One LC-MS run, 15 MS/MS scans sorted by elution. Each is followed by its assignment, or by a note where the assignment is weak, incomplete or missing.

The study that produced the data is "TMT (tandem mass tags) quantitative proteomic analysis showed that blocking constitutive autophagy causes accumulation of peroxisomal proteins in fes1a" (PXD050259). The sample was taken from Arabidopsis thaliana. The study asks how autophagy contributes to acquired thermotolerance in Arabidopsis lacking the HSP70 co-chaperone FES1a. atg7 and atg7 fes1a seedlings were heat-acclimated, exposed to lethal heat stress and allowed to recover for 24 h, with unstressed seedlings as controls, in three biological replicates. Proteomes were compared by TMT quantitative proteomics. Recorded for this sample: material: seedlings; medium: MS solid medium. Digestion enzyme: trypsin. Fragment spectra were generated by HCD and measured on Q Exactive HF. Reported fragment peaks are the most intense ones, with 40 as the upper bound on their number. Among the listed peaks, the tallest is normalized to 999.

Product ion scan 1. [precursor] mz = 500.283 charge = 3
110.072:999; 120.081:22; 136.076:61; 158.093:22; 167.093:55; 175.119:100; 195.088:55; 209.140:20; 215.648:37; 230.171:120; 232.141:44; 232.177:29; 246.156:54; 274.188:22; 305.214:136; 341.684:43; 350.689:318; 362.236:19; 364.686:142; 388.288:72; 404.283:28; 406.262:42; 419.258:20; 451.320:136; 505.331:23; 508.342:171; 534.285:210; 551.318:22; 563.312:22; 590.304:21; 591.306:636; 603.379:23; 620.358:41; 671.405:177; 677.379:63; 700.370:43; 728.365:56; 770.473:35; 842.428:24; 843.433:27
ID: [TMTpro]-GGDGHVYGK[TMTpro] as its M+1 isotope (secure)
PTMs: a TMTpro tag on the N-terminus and a TMTpro tag on K9
Matched intensity: 71%
Bonds covered: 8 of 8
Order not fixed by the main ion series: none
Ions assigned:
110.072:999 "Imm-H"; 120.081:22 "?"; 136.076:61 "Imm-Y"; 158.093:22 "?"; 167.093:55 "int. GH-28"; 175.119:100 "?"; 195.088:55 "int. GH"; 209.140:20 "?"; 215.648:37 "?"; 230.171:120 "?"; 232.141:44 "?"; 232.177:29 "?"; 246.156:54 "?"; 274.188:22 "?"; 305.214:136 "cleaved tag"; 341.684:43 "?"; 350.689:318 "?"; 362.236:19 "b1"; 364.686:142 "b5^2"; 388.288:72 "?"; 404.283:28 "?"; 406.262:42 "?"; 419.258:20 "b2"; 451.320:136 "y1"; 505.331:23 "?"; 508.342:171 "y2"; 534.285:210 "b3"; 551.318:22 "?"; 563.312:22 "a4"; 590.304:21 "?"; 591.306:636 "b4"; 603.379:23 "?"; 620.358:41 "?"; 671.405:177 "y3"; 677.379:63 "?"; 700.370:43 "a5"; 728.365:56 "b5"; 770.473:35 "y4"; 842.428:24 "?"; 843.433:27 "?"

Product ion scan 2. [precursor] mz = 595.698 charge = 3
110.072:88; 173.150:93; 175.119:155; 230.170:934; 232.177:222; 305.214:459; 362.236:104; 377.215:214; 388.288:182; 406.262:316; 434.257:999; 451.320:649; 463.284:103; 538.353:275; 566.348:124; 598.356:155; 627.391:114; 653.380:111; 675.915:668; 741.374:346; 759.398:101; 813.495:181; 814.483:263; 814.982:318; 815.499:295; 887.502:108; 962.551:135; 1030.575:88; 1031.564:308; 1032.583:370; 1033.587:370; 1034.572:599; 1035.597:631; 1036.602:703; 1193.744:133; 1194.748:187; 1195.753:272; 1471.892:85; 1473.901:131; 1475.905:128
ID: [TMTpro]-EPPAK[TMTpro]DSK[TMTpro] as its M+1 isotope (secure)
PTMs: a TMTpro tag on the N-terminus, a TMTpro tag on K5 and a TMTpro tag on K8
Matched intensity: 31%
Bonds covered: 5 of 7
Organism: Arabidopsis thaliana
Order not fixed by the main ion series: P3-K5
Ions assigned:
110.072:88 "?"; 173.150:93 "?"; 175.119:155 "?"; 230.170:934 "?"; 232.177:222 "?"; 305.214:459 "cleaved tag"; 362.236:104 "?"; 377.215:214 "?"; 388.288:182 "?"; 406.262:316 "a1"; 434.257:999 "b1"; 451.320:649 "y1"; 463.284:103 "?"; 538.353:275 "y2"; 566.348:124 "?"; 598.356:155 "?"; 627.391:114 "y6^2"; 653.380:111 "y3"; 675.915:668 "y7^2"; 741.374:346 "?"; 759.398:101 "?"; 813.495:181 "?"; 814.483:263 "?"; 814.982:318 "?"; 815.499:295 "?"; 887.502:108 "?"; 962.551:135 "?"; 1030.575:88 "?"; 1031.564:308 "?"; 1032.583:370 "?"; 1033.587:370 "?"; 1034.572:599 "?"; 1035.597:631 "?"; 1036.602:703 "?"; 1193.744:133 "?"; 1194.748:187 "?"; 1195.753:272 "?"; 1471.892:85 "?"; 1473.901:131 "?"; 1475.905:128 "?"

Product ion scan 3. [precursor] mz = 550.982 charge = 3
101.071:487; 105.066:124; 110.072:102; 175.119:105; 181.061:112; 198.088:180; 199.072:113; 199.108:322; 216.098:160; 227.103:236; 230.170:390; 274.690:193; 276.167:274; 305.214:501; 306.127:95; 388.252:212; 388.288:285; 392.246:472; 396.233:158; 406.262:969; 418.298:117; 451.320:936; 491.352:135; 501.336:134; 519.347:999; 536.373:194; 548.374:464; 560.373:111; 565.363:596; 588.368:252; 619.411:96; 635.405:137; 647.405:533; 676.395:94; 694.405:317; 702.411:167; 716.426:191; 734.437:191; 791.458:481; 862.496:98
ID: [TMTpro]-SPVNAN[Deamidated]QSPK[TMTpro] (favoured) or [TMTpro]-SPVNANQ[Deamidated]SPK[TMTpro] (outside chance)
Ions assigned (top candidate):
101.071:487 "Imm-Q"; 105.066:124 "?"; 110.072:102 "?"; 175.119:105 "?"; 181.061:112 "?"; 198.088:180 "?"; 199.072:113 "?"; 199.108:322 "?"; 216.098:160 "?"; 227.103:236 "?"; 230.170:390 "?"; 274.690:193 "y2^2"; 276.167:274 "?"; 305.214:501 "cleaved tag"; 306.127:95 "?"; 388.252:212 "?"; 388.288:285 "?"; 392.246:472 "b1"; 396.233:158 "?"; 406.262:969 "?"; 418.298:117 "?"; 451.320:936 "y1"; 491.352:135 "?"; 501.336:134 "?"; 519.347:999 "?"; 536.373:194 "?"; 548.374:464 "y2"; 560.373:111 "a3"; 565.363:596 "?"; 588.368:252 "b3"; 619.411:96 "?"; 635.405:137 "y3"; 647.405:533 "?"; 676.395:94 "?"; 694.405:317 "?"; 702.411:167 "b4"; 716.426:191 "?"; 734.437:191 "?"; 791.458:481 "?"; 862.496:98 "?"

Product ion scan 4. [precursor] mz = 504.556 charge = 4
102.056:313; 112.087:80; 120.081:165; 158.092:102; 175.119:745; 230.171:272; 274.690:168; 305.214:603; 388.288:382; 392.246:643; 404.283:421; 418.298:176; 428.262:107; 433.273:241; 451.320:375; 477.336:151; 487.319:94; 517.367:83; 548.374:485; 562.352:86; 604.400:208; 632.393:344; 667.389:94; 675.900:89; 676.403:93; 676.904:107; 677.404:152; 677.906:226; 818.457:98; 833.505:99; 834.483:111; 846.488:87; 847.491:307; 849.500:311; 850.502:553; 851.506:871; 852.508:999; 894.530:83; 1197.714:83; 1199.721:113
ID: [TMTpro]-VVEADSEK[TMTpro]PK[TMTpro] as its M+1 isotope (secure)
PTMs: a TMTpro tag on the N-terminus, a TMTpro tag on K8 and a TMTpro tag on K10
Matched intensity: 28%
Bonds covered: 5 of 9
Order not fixed by the main ion series: V2-E3, A4-D5, S6-K8
Ions assigned:
102.056:313 "Imm-E"; 112.087:80 "?"; 120.081:165 "?"; 158.092:102 "?"; 175.119:745 "?"; 230.171:272 "?"; 274.690:168 "y2^2"; 305.214:603 "cleaved tag"; 388.288:382 "?"; 392.246:643 "?"; 404.283:421 "b1"; 418.298:176 "?"; 428.262:107 "?"; 433.273:241 "?"; 451.320:375 "y1"; 477.336:151 "?"; 487.319:94 "?"; 517.367:83 "?"; 548.374:485 "y2"; 562.352:86 "?"; 604.400:208 "a3"; 632.393:344 "b3"; 667.389:94 "?"; 675.900:89 "?"; 676.403:93 "?"; 676.904:107 "?"; 677.404:152 "?"; 677.906:226 "?"; 818.457:98 "b5"; 833.505:99 "?"; 834.483:111 "?"; 846.488:87 "?"; 847.491:307 "?"; 849.500:311 "?"; 850.502:553 "?"; 851.506:871 "?"; 852.508:999 "?"; 894.530:83 "?"; 1197.714:83 "?"; 1199.721:113 "?"

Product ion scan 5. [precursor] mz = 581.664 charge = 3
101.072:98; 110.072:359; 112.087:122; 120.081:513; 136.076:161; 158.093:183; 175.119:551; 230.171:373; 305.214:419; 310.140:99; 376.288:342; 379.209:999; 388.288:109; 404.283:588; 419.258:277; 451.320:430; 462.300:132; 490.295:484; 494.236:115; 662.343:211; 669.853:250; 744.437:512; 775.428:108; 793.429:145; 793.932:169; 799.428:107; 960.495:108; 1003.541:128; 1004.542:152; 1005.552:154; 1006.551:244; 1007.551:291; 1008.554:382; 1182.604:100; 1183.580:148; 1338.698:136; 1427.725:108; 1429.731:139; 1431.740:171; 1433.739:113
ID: [TMTpro]-VPGK[TMTpro]EEDFGR as its M+1 isotope (favoured)
Ions assigned:
101.072:98 "?"; 110.072:359 "?"; 112.087:122 "Imm-R-17"; 120.081:513 "Imm-F"; 136.076:161 "?"; 158.093:183 "y1-17"; 175.119:551 "y1"; 230.171:373 "?"; 305.214:419 "cleaved tag"; 310.140:99 "?"; 376.288:342 "a1"; 379.209:999 "y3"; 388.288:109 "?"; 404.283:588 "b1"; 419.258:277 "?"; 451.320:430 "?"; 462.300:132 "?"; 490.295:484 "?"; 494.236:115 "y4"; 662.343:211 "?"; 669.853:250 "y9^2"; 744.437:512 "?"; 775.428:108 "b9-18^2"; 793.429:145 "?"; 793.932:169 "?"; 799.428:107 "?"; 960.495:108 "int. PGK[TMTpro]EED"; 1003.541:128 "?"; 1004.542:152 "?"; 1005.552:154 "?"; 1006.551:244 "?"; 1007.551:291 "?"; 1008.554:382 "?"; 1182.604:100 "?"; 1183.580:148 "?"; 1338.698:136 "y9"; 1427.725:108 "?"; 1429.731:139 "?"; 1431.740:171 "?"; 1433.739:113 "?"

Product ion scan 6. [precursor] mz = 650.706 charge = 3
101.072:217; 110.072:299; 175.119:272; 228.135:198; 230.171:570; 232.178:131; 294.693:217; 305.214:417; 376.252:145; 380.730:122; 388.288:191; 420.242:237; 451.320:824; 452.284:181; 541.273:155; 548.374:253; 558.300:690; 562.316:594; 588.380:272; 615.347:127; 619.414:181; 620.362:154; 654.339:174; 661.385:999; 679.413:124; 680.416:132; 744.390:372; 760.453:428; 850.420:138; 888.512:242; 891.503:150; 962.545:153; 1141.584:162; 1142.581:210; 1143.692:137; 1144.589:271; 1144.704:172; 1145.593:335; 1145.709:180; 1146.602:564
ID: [TMTpro]-DAAVVQVASSEHK[TMTpro] as its M+1 isotope (secure)
PTMs: a TMTpro tag on the N-terminus and a TMTpro tag on K13
Matched intensity: 42%
Bonds covered: 7 of 12
Order not fixed by the main ion series: V7-E11
Ions assigned:
101.072:217 "Imm-Q"; 110.072:299 "Imm-H"; 175.119:272 "?"; 228.135:198 "?"; 230.171:570 "?"; 232.178:131 "?"; 294.693:217 "y2^2"; 305.214:417 "cleaved tag"; 376.252:145 "?"; 380.730:122 "?"; 388.288:191 "?"; 420.242:237 "b1"; 451.320:824 "y1"; 452.284:181 "?"; 541.273:155 "?"; 548.374:253 "?"; 558.300:690 "?"; 562.316:594 "b3"; 588.380:272 "y2"; 615.347:127 "?"; 619.414:181 "?"; 620.362:154 "?"; 654.339:174 "?"; 661.385:999 "b4"; 679.413:124 "?"; 680.416:132 "?"; 744.390:372 "?"; 760.453:428 "b5"; 850.420:138 "?"; 888.512:242 "b6"; 891.503:150 "?"; 962.545:153 "?"; 1141.584:162 "?"; 1142.581:210 "?"; 1143.692:137 "?"; 1144.589:271 "?"; 1144.704:172 "?"; 1145.593:335 "?"; 1145.709:180 "?"; 1146.602:564 "?"

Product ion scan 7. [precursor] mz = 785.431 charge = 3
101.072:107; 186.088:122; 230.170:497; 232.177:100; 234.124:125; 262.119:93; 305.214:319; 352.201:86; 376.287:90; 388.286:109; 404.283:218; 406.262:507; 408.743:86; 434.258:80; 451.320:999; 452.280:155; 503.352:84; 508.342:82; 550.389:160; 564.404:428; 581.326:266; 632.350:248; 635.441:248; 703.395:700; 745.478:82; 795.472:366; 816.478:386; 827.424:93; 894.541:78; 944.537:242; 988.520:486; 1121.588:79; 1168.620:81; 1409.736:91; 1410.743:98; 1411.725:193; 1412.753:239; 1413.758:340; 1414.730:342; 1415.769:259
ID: [TMTpro]-TPEALQGQEGGSVC[Carbamidomethyl]ALK[TMTpro] as its M+1 isotope (secure)
PTMs: a TMTpro tag on the N-terminus, carbamidomethylation on C14 and a TMTpro tag on K17
Matched intensity: 50%
Bonds covered: 9 of 16
Organism: Arabidopsis thaliana
Order not fixed by the main ion series: P2-A4, G7-S12
Ions assigned:
101.072:107 "Imm-Q"; 186.088:122 "int. QG"; 230.170:497 "?"; 232.177:100 "?"; 234.124:125 "?"; 262.119:93 "?"; 305.214:319 "cleaved tag"; 352.201:86 "?"; 376.287:90 "?"; 388.286:109 "?"; 404.283:218 "?"; 406.262:507 "b1"; 408.743:86 "?"; 434.258:80 "?"; 451.320:999 "y1"; 452.280:155 "?"; 503.352:84 "?"; 508.342:82 "?"; 550.389:160 "?"; 564.404:428 "y2"; 581.326:266 "?"; 632.350:248 "?"; 635.441:248 "y3"; 703.395:700 "b4"; 745.478:82 "?"; 795.472:366 "y4"; 816.478:386 "b5"; 827.424:93 "?"; 894.541:78 "y5"; 944.537:242 "b6"; 988.520:486 "?"; 1121.588:79 "?"; 1168.620:81 "?"; 1409.736:91 "y11"; 1410.743:98 "y11 iso1"; 1411.725:193 "?"; 1412.753:239 "?"; 1413.758:340 "?"; 1414.730:342 "?"; 1415.769:259 "?"

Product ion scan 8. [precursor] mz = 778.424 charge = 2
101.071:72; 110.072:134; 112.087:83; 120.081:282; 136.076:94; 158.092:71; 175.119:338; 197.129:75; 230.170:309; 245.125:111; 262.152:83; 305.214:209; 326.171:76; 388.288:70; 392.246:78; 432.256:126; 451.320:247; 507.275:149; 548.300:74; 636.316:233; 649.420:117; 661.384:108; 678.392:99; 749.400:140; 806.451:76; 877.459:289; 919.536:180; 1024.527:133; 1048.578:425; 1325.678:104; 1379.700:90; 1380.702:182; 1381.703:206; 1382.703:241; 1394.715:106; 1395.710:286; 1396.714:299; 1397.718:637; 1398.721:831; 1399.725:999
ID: [TMTpro]-SDELQFVGISR as its M+1 isotope (secure)
PTMs: a TMTpro tag on the N-terminus
Matched intensity: 38%
Bonds covered: 9 of 10
Order not fixed by the main ion series: G8-I9
Ions assigned:
101.071:72 "Imm-Q"; 110.072:134 "?"; 112.087:83 "Imm-R-17"; 120.081:282 "Imm-F"; 136.076:94 "?"; 158.092:71 "y1-17"; 175.119:338 "y1"; 197.129:75 "?"; 230.170:309 "?"; 245.125:111 "y2-17"; 262.152:83 "y2"; 305.214:209 "cleaved tag"; 326.171:76 "?"; 388.288:70 "?"; 392.246:78 "b1"; 432.256:126 "y4"; 451.320:247 "?"; 507.275:149 "b2"; 548.300:74 "?"; 636.316:233 "b3"; 649.420:117 "?"; 661.384:108 "?"; 678.392:99 "y6"; 749.400:140 "b4"; 806.451:76 "y7"; 877.459:289 "b5"; 919.536:180 "y8"; 1024.527:133 "b6"; 1048.578:425 "y9"; 1325.678:104 "?"; 1379.700:90 "?"; 1380.702:182 "?"; 1381.703:206 "?"; 1382.703:241 "?"; 1394.715:106 "?"; 1395.710:286 "?"; 1396.714:299 "?"; 1397.718:637 "?"; 1398.721:831 "?"; 1399.725:999 "?"

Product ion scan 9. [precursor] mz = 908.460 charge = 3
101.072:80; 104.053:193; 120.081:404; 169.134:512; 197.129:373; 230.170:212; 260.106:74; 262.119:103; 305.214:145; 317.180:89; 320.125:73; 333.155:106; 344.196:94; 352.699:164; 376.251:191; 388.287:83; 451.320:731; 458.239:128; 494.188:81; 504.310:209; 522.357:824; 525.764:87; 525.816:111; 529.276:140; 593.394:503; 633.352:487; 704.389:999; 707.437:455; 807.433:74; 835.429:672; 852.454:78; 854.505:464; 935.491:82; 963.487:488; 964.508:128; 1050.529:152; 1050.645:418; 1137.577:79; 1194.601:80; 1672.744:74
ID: [TMTpro]-AQEAMQSSGFDSEPVFNAAK[TMTpro] as its M+1 isotope (secure)
PTMs: a TMTpro tag on the N-terminus and a TMTpro tag on K20
Matched intensity: 86%
Bonds covered: 13 of 19
Order not fixed by the main ion series: S8-E13, P14-V15
Ions assigned:
101.072:80 "Imm-Q"; 104.053:193 "Imm-M"; 120.081:404 "Imm-F"; 169.134:512 "int. PV-28"; 197.129:373 "int. PV"; 230.170:212 "?"; 260.106:74 "int. MQ"; 262.119:103 "int. FN"; 305.214:145 "cleaved tag"; 317.180:89 "?"; 320.125:73 "int. GFD"; 333.155:106 "int. FNA"; 344.196:94 "int. PVF"; 352.699:164 "?"; 376.251:191 "b1"; 388.287:83 "?"; 451.320:731 "y1"; 458.239:128 "int. PVFN"; 494.188:81 "?"; 504.310:209 "b2"; 522.357:824 "y2"; 525.764:87 "?"; 525.816:111 "y7^2"; 529.276:140 "int. PVFNA"; 593.394:503 "y3"; 633.352:487 "b3"; 704.389:999 "b4"; 707.437:455 "y4"; 807.433:74 "a5"; 835.429:672 "b5"; 852.454:78 "?"; 854.505:464 "y5"; 935.491:82 "a6"; 963.487:488 "b6"; 964.508:128 "?"; 1050.529:152 "b7"; 1050.645:418 "?"; 1137.577:79 "?"; 1194.601:80 "?"; 1672.744:74 "b13"

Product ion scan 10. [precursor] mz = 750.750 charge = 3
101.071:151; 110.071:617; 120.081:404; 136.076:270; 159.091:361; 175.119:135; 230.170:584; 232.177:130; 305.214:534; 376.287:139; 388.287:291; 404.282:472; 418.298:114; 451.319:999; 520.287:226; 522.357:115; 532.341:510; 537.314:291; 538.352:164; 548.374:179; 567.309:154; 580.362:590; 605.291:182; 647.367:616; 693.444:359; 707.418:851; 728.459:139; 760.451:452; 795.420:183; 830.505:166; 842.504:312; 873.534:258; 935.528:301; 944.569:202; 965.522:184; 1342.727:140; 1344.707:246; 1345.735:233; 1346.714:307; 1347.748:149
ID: [TMTpro]-VQDLLAQC[Carbamidomethyl]GEHLEK[TMTpro] as its M+2 isotope (secure)
PTMs: a TMTpro tag on the N-terminus, carbamidomethylation on C8 and a TMTpro tag on K14
Matched intensity: 48%
Bonds covered: 10 of 13
Organism: Arabidopsis thaliana
Order not fixed by the main ion series: Q7-E10
Ions assigned:
101.071:151 "Imm-Q"; 110.071:617 "Imm-H"; 120.081:404 "?"; 136.076:270 "?"; 159.091:361 "?"; 175.119:135 "?"; 230.170:584 "?"; 232.177:130 "?"; 305.214:534 "cleaved tag"; 376.287:139 "a1"; 388.287:291 "?"; 404.282:472 "b1"; 418.298:114 "?"; 451.319:999 "y1"; 520.287:226 "?"; 522.357:115 "?"; 532.341:510 "b2"; 537.314:291 "?"; 538.352:164 "?"; 548.374:179 "?"; 567.309:154 "?"; 580.362:590 "y2"; 605.291:182 "?"; 647.367:616 "b3"; 693.444:359 "y3"; 707.418:851 "?"; 728.459:139 "?"; 760.451:452 "b4"; 795.420:183 "?"; 830.505:166 "y4"; 842.504:312 "?"; 873.534:258 "b5"; 935.528:301 "?"; 944.569:202 "b6"; 965.522:184 "?"; 1342.727:140 "?"; 1344.707:246 "?"; 1345.735:233 "?"; 1346.714:307 "?"; 1347.748:149 "?"

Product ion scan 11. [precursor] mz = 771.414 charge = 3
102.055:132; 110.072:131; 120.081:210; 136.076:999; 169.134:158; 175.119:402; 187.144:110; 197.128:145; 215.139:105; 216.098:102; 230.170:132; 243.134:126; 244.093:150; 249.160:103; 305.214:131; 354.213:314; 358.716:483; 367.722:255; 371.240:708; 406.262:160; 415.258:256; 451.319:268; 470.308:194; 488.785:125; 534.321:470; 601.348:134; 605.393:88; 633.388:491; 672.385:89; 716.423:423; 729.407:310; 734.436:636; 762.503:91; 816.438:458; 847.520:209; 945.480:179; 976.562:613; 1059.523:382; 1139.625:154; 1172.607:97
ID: [TMTpro]-TQVTIEYINESGAMVPVR as its M+1 isotope (secure)
PTMs: a TMTpro tag on the N-terminus
Matched intensity: 81%
Bonds covered: 16 of 17
Organism: Arabidopsis thaliana
Order not fixed by the main ion series: P16-V17
Ions assigned:
102.055:132 "Imm-E"; 110.072:131 "?"; 120.081:210 "?"; 136.076:999 "Imm-Y"; 169.134:158 "int. VP-28"; 175.119:402 "y1"; 187.144:110 "int. TI-28"; 197.128:145 "int. VP"; 215.139:105 "int. TI"; 216.098:102 "int. SGA"; 230.170:132 "?"; 243.134:126 "int. IE"; 244.093:150 "int. NE"; 249.160:103 "?"; 305.214:131 "cleaved tag"; 354.213:314 "y3-17"; 358.716:483 "?"; 367.722:255 "?"; 371.240:708 "y3"; 406.262:160 "b1"; 415.258:256 "?"; 451.319:268 "?"; 470.308:194 "y4"; 488.785:125 "?"; 534.321:470 "b2"; 601.348:134 "y5"; 605.393:88 "a3"; 633.388:491 "b3"; 672.385:89 "y6"; 716.423:423 "b4-18"; 729.407:310 "y7"; 734.436:636 "b4"; 762.503:91 "?"; 816.438:458 "y8"; 847.520:209 "b5"; 945.480:179 "y9"; 976.562:613 "b6"; 1059.523:382 "y10"; 1139.625:154 "b7"; 1172.607:97 "y11"

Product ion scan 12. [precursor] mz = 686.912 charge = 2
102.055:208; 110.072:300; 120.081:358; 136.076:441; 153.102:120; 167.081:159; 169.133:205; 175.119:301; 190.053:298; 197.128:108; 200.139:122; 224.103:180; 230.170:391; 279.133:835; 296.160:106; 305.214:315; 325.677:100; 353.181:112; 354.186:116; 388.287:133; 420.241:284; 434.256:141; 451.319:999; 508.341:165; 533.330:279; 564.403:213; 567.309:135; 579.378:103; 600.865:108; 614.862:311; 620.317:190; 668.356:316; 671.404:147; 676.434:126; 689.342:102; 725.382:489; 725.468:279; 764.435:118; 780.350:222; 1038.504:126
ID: [TMTpro]-DLN[Deamidated]NLPLLR (outside chance) or [TMTpro]-IDFNAGK[TMTpro] (outside chance)
Ions assigned (top candidate):
102.055:208 "?"; 110.072:300 "?"; 120.081:358 "?"; 136.076:441 "?"; 153.102:120 "?"; 167.081:159 "?"; 169.133:205 "?"; 175.119:301 "y1"; 190.053:298 "?"; 197.128:108 "?"; 200.139:122 "?"; 224.103:180 "?"; 230.170:391 "?"; 279.133:835 "?"; 296.160:106 "?"; 305.214:315 "cleaved tag"; 325.677:100 "?"; 353.181:112 "?"; 354.186:116 "?"; 388.287:133 "?"; 420.241:284 "b1"; 434.256:141 "?"; 451.319:999 "?"; 508.341:165 "?"; 533.330:279 "b2"; 564.403:213 "?"; 567.309:135 "?"; 579.378:103 "?"; 600.865:108 "?"; 614.862:311 "?"; 620.317:190 "?"; 668.356:316 "?"; 671.404:147 "?"; 676.434:126 "?"; 689.342:102 "?"; 725.382:489 "?"; 725.468:279 "y6"; 764.435:118 "?"; 780.350:222 "?"; 1038.504:126 "?"

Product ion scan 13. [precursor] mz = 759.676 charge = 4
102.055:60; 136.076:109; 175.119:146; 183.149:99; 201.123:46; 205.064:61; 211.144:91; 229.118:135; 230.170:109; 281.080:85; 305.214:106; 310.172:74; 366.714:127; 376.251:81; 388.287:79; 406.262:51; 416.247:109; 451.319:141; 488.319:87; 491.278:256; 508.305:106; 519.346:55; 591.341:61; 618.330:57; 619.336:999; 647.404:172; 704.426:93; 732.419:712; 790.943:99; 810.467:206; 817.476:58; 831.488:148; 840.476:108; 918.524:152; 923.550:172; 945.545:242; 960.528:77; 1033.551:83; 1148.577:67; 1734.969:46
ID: [TMTpro]-ADQIVEAN[Deamidated]PLVK[TMTpro]DDTSLETIVR (uncertain) or [TMTpro]-ADQIVEANPLVK[TMTpro]DDTSLETIVR as its M+1 isotope (outside chance)
Organism: Arabidopsis thaliana
Ions assigned (top candidate):
102.055:60 "Imm-E"; 136.076:109 "?"; 175.119:146 "y1"; 183.149:99 "int. PL-28"; 201.123:46 "int. SL"; 205.064:61 "?"; 211.144:91 "int. PL"; 229.118:135 "int. VE"; 230.170:109 "?"; 281.080:85 "?"; 305.214:106 "cleaved tag"; 310.172:74 "?"; 366.714:127 "?"; 376.251:81 "b1"; 388.287:79 "?"; 406.262:51 "?"; 416.247:109 "?"; 451.319:141 "?"; 488.319:87 "y4"; 491.278:256 "b2"; 508.305:106 "?"; 519.346:55 "?"; 591.341:61 "a3"; 618.330:57 "?"; 619.336:999 "b3"; 647.404:172 "int. VK[TMTpro]D"; 704.426:93 "a4"; 732.419:712 "b4"; 790.943:99 "y11^2"; 810.467:206 "?"; 817.476:58 "y7"; 831.488:148 "b5"; 840.476:108 "y12^2"; 918.524:152 "y8"; 923.550:172 "?"; 945.545:242 "y14^2"; 960.528:77 "b6"; 1033.551:83 "y9"; 1148.577:67 "y10"; 1734.969:46 "?"

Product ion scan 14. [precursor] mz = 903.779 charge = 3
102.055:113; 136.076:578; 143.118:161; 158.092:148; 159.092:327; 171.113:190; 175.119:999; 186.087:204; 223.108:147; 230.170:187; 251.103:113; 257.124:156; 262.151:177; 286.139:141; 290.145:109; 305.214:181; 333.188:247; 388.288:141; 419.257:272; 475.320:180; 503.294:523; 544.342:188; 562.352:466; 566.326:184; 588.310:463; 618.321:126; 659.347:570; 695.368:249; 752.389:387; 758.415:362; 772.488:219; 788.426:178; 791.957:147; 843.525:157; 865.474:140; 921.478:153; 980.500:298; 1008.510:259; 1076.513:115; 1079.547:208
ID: [TMTpro]-GLSPLAGSNEESWC[Carbamidomethyl]QGLDGLASR as its M+1 isotope (favoured) or [TMTpro]-GLSPLAGSN[Deamidated]EESWC[Carbamidomethyl]QGLDGLASR (outside chance)
Organism: Arabidopsis thaliana
Ions assigned (top candidate):
102.055:113 "Imm-E"; 136.076:578 "?"; 143.118:161 "?"; 158.092:148 "y1-17"; 159.092:327 "Imm-W"; 171.113:190 "?"; 175.119:999 "y1"; 186.087:204 "?"; 223.108:147 "?"; 230.170:187 "?"; 251.103:113 "?"; 257.124:156 "?"; 262.151:177 "y2"; 286.139:141 "int. GLD"; 290.145:109 "?"; 305.214:181 "cleaved tag"; 333.188:247 "y3"; 388.288:141 "?"; 419.257:272 "?"; 475.320:180 "b2"; 503.294:523 "y5"; 544.342:188 "b3-18"; 562.352:466 "b3"; 566.326:184 "?"; 588.310:463 "?"; 618.321:126 "y6"; 659.347:570 "?"; 695.368:249 "?"; 752.389:387 "?"; 758.415:362 "?"; 772.488:219 "b5"; 788.426:178 "y8"; 791.957:147 "?"; 843.525:157 "b6"; 865.474:140 "?"; 921.478:153 "?"; 980.500:298 "?"; 1008.510:259 "?"; 1076.513:115 "y10"; 1079.547:208 "?"

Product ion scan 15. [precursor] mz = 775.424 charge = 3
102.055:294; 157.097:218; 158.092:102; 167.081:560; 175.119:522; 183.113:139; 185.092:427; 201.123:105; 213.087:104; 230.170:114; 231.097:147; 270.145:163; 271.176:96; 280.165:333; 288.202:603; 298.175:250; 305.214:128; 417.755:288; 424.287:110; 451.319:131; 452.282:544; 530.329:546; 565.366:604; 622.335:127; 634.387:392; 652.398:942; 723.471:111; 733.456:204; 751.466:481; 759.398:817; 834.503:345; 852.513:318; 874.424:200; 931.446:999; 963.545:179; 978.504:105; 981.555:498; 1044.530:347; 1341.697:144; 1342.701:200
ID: [TMTpro]-FLSVTEPSLLGDGGDLEIR as its M+2 isotope (secure)
PTMs: a TMTpro tag on the N-terminus
Matched intensity: 93%
Bonds covered: 13 of 18
Order not fixed by the main ion series: P7-L9, G13-D15, L16-E17
Ions assigned:
102.055:294 "Imm-E"; 157.097:218 "int. PS-28"; 158.092:102 "y1-17"; 167.081:560 "int. PS-18"; 175.119:522 "y1"; 183.113:139 "int. LS-18"; 185.092:427 "int. PS"; 201.123:105 "int. LS"; 213.087:104 "int. TE-18"; 230.170:114 "?"; 231.097:147 "int. TE"; 270.145:163 "?"; 271.176:96 "y2-17"; 280.165:333 "int. PSL-18"; 288.202:603 "y2"; 298.175:250 "int. PSL"; 305.214:128 "cleaved tag"; 417.755:288 "?"; 424.287:110 "a1"; 451.319:131 "?"; 452.282:544 "b1"; 530.329:546 "y4"; 565.366:604 "b2"; 622.335:127 "?"; 634.387:392 "b3-18"; 652.398:942 "b3"; 723.471:111 "a4"; 733.456:204 "b4-18"; 751.466:481 "b4"; 759.398:817 "y7"; 834.503:345 "b5-18"; 852.513:318 "b5"; 874.424:200 "y8"; 931.446:999 "y9"; 963.545:179 "b6-18"; 978.504:105 "?"; 981.555:498 "b6"; 1044.530:347 "y10"; 1341.697:144 "y13"; 1342.701:200 "y13 iso1"